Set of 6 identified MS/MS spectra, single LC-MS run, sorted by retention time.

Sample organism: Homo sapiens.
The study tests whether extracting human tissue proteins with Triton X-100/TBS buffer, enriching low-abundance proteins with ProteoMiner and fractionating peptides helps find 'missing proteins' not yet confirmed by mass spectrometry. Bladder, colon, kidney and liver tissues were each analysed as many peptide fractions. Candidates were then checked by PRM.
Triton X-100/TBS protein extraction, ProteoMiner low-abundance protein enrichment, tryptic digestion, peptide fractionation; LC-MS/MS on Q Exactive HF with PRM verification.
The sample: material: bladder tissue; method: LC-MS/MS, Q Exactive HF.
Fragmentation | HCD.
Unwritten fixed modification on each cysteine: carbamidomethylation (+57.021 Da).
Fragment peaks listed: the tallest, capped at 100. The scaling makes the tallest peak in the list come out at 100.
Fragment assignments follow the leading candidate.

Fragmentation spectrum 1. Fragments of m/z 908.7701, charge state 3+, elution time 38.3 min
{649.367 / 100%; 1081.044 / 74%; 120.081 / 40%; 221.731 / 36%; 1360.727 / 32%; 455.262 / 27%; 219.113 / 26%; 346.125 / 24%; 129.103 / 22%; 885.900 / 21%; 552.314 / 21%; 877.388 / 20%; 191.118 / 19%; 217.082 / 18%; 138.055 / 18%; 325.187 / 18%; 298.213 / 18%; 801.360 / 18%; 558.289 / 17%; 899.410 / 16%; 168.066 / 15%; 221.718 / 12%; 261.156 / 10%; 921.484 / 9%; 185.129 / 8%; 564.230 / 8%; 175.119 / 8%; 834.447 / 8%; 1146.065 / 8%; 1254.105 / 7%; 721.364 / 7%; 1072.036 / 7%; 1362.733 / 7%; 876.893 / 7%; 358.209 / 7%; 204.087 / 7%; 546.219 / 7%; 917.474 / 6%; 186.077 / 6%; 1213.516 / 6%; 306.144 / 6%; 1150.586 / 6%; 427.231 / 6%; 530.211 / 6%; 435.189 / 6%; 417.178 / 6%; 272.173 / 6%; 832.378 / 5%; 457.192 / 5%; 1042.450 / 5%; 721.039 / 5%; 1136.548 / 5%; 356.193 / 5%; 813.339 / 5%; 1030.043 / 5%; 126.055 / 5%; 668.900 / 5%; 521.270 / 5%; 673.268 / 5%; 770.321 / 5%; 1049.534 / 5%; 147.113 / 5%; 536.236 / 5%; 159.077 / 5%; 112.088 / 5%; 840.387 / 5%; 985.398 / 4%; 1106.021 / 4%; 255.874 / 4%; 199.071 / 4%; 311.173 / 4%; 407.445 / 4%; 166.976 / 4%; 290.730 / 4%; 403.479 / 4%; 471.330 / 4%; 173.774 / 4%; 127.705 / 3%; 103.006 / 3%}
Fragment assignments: Imm-F = 120.081; y1-H2O = 129.103; y1 = 147.113; int(AS) = 159.077; a2 = 191.118; int(SE-H2O) = 199.071; int(SE) = 217.082; b2 = 219.113; y3 = 261.156; b3 = 306.144; y7^2+ = 325.187; int(SEE) = 346.125; y4 = 358.209; b4-H2O = 417.178; b4 = 435.189; y5 = 455.262; int(EEPT) = 457.192; a5 = 536.236; b5-H2O = 546.219; y6 = 552.314; b5 = 564.230; y7 = 649.367; int(PTEESE) = 673.268; y10 = 834.447; y19^2+ = 917.474; y11 = 921.484; y12 = 1049.534; y22-H2O^2+ = 1072.036; y22^2+ = 1081.044; y13 = 1150.586; y15 = 1360.727
Assignment: FASEEPTEESEKPLTQSGGAPPPPGGK - firm, 99%
PTMs: none; Chemical formula: C118H182N30O44; Explained intensity: 58%; Precursor neutral mass: 2723.288 Da

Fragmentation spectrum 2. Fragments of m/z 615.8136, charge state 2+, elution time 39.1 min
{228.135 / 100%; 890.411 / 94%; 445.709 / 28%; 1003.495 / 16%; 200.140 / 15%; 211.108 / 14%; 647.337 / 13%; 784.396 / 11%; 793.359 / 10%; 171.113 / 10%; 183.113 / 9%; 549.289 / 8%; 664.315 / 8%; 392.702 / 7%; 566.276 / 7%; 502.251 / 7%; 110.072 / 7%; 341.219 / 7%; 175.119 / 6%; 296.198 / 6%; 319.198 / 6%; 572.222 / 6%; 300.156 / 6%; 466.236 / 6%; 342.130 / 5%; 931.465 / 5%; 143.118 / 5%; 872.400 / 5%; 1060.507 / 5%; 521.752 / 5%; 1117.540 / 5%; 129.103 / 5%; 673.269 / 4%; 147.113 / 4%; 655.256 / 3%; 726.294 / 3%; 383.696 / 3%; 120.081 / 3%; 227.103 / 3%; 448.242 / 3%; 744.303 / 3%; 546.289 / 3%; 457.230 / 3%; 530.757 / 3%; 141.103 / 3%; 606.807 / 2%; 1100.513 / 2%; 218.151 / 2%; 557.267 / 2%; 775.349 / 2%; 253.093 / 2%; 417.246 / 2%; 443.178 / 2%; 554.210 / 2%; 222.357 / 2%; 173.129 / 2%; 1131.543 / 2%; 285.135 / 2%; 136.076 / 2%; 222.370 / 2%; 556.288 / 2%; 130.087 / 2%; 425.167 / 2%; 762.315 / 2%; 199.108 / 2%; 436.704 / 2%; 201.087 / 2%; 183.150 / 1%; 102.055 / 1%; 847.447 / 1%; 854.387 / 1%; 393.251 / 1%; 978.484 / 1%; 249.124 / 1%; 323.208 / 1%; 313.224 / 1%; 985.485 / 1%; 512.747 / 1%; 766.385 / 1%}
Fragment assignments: Imm-E = 102.055; y1-H2O = 129.103; y1-NH3 = 130.087; y1 = 147.113; int(PE-CO) = 199.108; a2 = 200.140; b2-NH3 = 211.108; y2 = 218.151; int(PE) = 227.103; b2 = 228.135; a3 = 313.224; y3 = 319.198; b3-H2O = 323.208; b3 = 341.219; int(PED) = 342.130; y8-H2O^2+ = 436.704; int(PEDT) = 443.178; y8^2+ = 445.709; y4 = 448.242; y9^2+ = 502.251; y5 = 549.289; int(PEDTE) = 572.222; precursor-H2O^2+ = 606.807; y6 = 664.315; int(PEDTET) = 673.269; y7-H2O = 775.349; y7 = 793.359; y8-H2O = 872.400; y8 = 890.411; y9-H2O = 985.485; y9 = 1003.495; y10-NH3 = 1100.513; y10 = 1117.540
Assignment: INLPEDTETAK - firm, 99%
PTMs: none; Chemical formula: C52H87N13O21; Explained intensity: 69%; Precursor neutral mass: 1229.613 Da

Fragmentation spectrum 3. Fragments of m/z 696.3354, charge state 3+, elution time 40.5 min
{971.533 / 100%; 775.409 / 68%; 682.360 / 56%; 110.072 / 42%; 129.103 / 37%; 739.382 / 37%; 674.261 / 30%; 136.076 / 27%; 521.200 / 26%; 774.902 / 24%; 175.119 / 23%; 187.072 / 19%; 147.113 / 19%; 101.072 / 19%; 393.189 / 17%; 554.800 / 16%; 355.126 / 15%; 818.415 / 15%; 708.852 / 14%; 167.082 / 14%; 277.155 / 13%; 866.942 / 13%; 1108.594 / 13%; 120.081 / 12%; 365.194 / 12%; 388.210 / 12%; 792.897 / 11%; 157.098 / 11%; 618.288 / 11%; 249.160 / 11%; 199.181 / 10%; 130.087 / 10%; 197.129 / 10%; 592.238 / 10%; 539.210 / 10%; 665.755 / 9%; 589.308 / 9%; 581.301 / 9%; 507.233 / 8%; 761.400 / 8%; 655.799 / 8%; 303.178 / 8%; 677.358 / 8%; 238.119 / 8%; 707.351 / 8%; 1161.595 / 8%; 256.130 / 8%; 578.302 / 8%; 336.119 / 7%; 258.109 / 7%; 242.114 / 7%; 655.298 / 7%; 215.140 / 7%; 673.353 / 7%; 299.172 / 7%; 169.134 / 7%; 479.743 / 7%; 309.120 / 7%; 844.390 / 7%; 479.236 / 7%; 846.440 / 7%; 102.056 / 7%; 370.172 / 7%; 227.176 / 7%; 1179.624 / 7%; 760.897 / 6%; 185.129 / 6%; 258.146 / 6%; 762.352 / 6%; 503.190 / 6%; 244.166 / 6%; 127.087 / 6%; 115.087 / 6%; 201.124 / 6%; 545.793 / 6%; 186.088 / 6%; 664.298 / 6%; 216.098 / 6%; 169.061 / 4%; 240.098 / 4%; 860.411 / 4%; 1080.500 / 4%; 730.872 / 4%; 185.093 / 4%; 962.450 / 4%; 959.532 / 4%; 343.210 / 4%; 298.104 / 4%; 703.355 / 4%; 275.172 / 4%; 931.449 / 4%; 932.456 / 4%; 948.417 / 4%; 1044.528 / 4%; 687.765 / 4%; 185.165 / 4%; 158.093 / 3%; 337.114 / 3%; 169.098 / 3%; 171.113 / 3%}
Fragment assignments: Imm-Q = 101.072; Imm-E = 102.056; Imm-H = 110.072; Imm-Y = 136.076; int(PS-CO) = 157.098; y1-NH3 = 158.093; int(PS-H2O) = 167.082; b2 = 169.061; int(AP) = 169.098; int(PV-CO) = 169.134; y1 = 175.119; int(PS) = 185.093; int(AN) = 186.088; int(GE) = 187.072; int(PV) = 197.129; int(PSA-H2O) = 238.119; int(GPS) = 242.114; int(PSA) = 256.130; b3 = 298.104; b4-H2O = 337.114; y3 = 343.210; b4 = 355.126; int(PSAN) = 370.172; y7^2+ = 388.210; int(PSAH) = 393.189; b6-H2O = 521.200; b6 = 539.210; y10-H2O^2+ = 545.793; y10^2+ = 554.800; int(PSAHPV) = 589.308; b7-H2O = 592.238; y13-H2O^2+ = 673.353; y13^2+ = 682.360; y14-NH3^2+ = 730.872; y14^2+ = 739.382; y15^2+ = 774.902; y7 = 775.409; y16^2+ = 818.415; y17^2+ = 866.942; y9 = 971.533; y10 = 1108.594; y11 = 1179.624
Assignment: [Gln->pyro-Glu]-QGEGPSANPSAHPVPTYAPAR - firm, 99%
PTMs: cyclisation to pyroglutamate on the N-terminus; Chemical formula: C91H135N27O30; Explained intensity: 60%; Precursor neutral mass: 2085.984 Da

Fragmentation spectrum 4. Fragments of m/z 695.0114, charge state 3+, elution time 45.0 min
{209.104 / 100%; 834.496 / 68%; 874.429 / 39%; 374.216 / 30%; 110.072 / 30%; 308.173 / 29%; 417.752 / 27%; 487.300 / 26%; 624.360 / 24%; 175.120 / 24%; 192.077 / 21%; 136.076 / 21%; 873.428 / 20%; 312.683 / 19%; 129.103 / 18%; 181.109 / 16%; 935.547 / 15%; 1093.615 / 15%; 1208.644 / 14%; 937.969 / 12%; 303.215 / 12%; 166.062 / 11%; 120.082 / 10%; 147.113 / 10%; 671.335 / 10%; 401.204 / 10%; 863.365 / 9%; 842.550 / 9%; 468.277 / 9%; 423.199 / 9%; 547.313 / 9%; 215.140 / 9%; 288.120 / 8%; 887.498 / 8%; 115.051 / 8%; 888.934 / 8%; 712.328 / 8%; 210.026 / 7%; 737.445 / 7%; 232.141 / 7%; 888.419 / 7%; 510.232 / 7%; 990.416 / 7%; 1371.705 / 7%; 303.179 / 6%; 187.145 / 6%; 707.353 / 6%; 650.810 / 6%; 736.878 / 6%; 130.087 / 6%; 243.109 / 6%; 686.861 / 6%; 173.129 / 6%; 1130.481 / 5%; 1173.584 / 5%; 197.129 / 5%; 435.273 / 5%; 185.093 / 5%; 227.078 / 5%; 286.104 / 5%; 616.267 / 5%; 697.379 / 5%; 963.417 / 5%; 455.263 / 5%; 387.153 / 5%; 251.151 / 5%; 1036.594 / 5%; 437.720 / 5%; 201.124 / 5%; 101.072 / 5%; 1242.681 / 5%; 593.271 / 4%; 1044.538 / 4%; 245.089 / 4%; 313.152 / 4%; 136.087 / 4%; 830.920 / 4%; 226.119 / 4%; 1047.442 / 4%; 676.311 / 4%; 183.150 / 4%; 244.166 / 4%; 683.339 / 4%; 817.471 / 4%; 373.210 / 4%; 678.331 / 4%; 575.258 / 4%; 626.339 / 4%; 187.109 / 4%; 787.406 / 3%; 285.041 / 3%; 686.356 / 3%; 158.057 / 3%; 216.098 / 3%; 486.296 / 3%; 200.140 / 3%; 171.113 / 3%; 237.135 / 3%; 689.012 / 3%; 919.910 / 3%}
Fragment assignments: Imm-H = 110.072; Imm-Y = 136.076; y1 = 175.120; a2 = 181.109; b2 = 209.104; y2 = 232.141; int(HV) = 237.135; int(LH) = 251.151; y3 = 303.179; b3 = 308.173; y6^2+ = 312.683; y4 = 374.216; y8^2+ = 417.752; b4 = 423.199; int(LHIA) = 435.273; y9^2+ = 468.277; y5 = 487.300; b5 = 510.232; y11^2+ = 547.313; b6-H2O = 593.271; b12-H2O^2+ = 616.267; y6 = 624.360; y19^3+ = 671.335; y13^2+ = 686.356; y13^2+ M+1 = 686.861; precursor-H2O^3+ = 689.012; b7 = 712.328; y14^2+ = 736.878; y7 = 737.445; y15^2+ = 787.406; y8-NH3 = 817.471; y16^2+ = 830.920; y8 = 834.496; y9 = 935.547; y18^2+ = 937.969; b9 = 990.416; y10 = 1036.594; b10 = 1047.442; y11 = 1093.615; b11-H2O = 1130.481; y12 = 1208.644; y13 = 1371.705
Assignment: AHVDSTTYDGTTPLHIAAGR - firm, 99%
PTMs: none; Chemical formula: C89H139N27O31; Explained intensity: 61%; Precursor neutral mass: 2082.012 Da

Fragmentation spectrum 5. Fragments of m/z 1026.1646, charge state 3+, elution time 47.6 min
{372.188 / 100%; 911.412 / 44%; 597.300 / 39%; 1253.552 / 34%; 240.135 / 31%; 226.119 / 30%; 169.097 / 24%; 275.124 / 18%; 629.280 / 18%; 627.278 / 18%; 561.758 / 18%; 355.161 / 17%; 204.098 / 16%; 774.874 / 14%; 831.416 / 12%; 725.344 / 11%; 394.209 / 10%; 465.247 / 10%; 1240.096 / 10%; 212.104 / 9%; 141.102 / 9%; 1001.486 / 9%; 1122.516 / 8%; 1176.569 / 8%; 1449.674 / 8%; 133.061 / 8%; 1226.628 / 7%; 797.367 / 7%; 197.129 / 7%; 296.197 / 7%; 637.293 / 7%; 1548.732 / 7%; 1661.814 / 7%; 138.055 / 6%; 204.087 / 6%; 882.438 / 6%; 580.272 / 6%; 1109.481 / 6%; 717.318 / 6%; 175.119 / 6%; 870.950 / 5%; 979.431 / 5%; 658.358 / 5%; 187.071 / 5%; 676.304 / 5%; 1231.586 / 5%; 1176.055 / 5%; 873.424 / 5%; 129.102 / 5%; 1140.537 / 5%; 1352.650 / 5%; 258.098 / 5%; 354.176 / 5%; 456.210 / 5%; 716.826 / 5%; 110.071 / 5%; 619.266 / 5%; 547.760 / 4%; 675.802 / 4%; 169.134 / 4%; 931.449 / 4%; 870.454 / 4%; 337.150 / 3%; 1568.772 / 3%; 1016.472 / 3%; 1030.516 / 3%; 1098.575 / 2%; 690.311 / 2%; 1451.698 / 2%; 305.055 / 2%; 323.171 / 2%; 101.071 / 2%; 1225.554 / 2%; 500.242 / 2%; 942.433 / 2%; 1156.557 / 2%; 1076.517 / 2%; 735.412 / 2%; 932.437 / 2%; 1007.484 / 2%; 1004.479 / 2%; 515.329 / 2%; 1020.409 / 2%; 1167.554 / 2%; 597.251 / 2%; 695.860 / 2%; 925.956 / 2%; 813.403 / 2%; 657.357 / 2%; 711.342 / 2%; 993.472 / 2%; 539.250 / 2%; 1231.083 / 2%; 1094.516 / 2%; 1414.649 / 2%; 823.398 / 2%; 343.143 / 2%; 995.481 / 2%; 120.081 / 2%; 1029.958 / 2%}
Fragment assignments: Imm-Q = 101.071; Imm-H = 110.071; y1 = 133.061; int(PA-CO) = 141.102; int(PA) = 169.097; int(PV-CO) = 169.134; y2-NH3 = 187.071; int(PV) = 197.129; y2 = 204.098; int(NP) = 212.104; int(PQ) = 226.119; int(PAA) = 240.135; b2 = 275.124; int(PVV) = 296.197; int(PQP) = 323.171; int(PNM) = 343.143; y4-H2O = 354.176; y4-NH3 = 355.161; y4 = 372.188; int(PQPA) = 394.209; b8^2+ = 456.210; int(PQPAA) = 465.247; b4 = 500.242; b10^2+ = 561.758; y6-NH3 = 580.272; y6 = 597.300; b11^2+ = 627.278; b5 = 629.280; int(PQEPAN) = 637.293; b12^2+ = 675.802; b12^2+ M+1 = 676.304; b13-NH3^2+ = 716.826; b14^2+ = 774.874; b7 = 797.367; b15^2+ = 831.416; b16-NH3^2+ = 873.424; b8 = 911.412; y10-H2O = 993.472; b19-H2O^2+ = 995.481; b19^2+ = 1004.479; b21^2+ = 1076.517; a10 = 1094.516; b10 = 1122.516; b22^2+ = 1140.537; b23-NH3^2+ = 1167.554; b23^2+ = 1176.055; a11 = 1225.554; b24-H2O^2+ = 1231.083; b24-NH3^2+ = 1231.586; b24^2+ = 1240.096; b11 = 1253.552; b26^2+ = 1352.650; y15 = 1414.649; b13 = 1449.674; b14 = 1548.732; b15 = 1661.814
Assignment: HHPQEPANPNMPVVLTSGTGSQAQPQPAAN at M+1 - good, 90%
PTMs: none; Chemical formula: C130H203N41O44S; Explained intensity: 79%; Precursor neutral mass: 3075.472 Da (M+1 peak)

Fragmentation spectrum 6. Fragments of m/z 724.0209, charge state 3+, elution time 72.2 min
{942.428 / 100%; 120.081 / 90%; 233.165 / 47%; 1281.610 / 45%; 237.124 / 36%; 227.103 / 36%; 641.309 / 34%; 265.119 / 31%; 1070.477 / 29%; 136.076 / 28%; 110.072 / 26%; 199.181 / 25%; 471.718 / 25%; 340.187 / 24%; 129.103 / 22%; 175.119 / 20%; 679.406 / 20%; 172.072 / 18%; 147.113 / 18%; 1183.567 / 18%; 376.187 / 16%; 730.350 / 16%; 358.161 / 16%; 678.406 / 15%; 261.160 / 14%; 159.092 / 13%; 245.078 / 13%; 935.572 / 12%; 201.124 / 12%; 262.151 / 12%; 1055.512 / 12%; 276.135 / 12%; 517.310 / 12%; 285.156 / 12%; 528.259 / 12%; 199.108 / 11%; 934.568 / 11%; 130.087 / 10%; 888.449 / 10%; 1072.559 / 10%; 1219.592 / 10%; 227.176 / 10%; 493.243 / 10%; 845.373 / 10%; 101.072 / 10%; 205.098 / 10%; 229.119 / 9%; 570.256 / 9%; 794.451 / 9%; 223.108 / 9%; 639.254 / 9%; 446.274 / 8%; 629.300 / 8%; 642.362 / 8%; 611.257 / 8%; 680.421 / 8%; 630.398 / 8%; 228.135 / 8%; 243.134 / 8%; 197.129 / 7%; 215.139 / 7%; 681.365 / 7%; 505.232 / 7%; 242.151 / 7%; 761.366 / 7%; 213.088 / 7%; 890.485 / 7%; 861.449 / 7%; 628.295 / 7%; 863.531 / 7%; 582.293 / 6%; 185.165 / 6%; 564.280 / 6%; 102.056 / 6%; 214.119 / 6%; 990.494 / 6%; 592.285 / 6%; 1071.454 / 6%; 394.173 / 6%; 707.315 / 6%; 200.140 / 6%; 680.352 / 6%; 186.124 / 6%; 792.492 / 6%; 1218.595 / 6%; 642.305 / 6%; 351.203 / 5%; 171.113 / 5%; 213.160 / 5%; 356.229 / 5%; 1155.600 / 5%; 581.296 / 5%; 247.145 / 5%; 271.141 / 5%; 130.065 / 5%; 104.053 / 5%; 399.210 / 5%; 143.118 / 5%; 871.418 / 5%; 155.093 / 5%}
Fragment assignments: Imm-E = 102.056; Imm-H = 110.072; Imm-F = 120.081; y1 = 175.119; a2 = 233.165; b2 = 261.160; y2 = 262.151; int(GNV) = 271.141; int(LGN) = 285.156; int(PEL) = 340.187; int(LDE) = 358.161; b3 = 376.187; y3 = 399.210; y8^2+ = 471.718; b4 = 505.232; y4 = 528.259; y5 = 629.300; y11^2+ = 641.309; y6 = 730.350; y7 = 845.373; b8-NH3 = 871.418; b8 = 888.449; y8 = 942.428; y9 = 1055.512; y11 = 1281.610
Assignment: FLDELGNVPELPDTTEHSR at M+1 - good, 90%
PTMs: none; Chemical formula: C94H145N25O34; Explained intensity: 43%; Precursor neutral mass: 2169.041 Da (M+1 peak)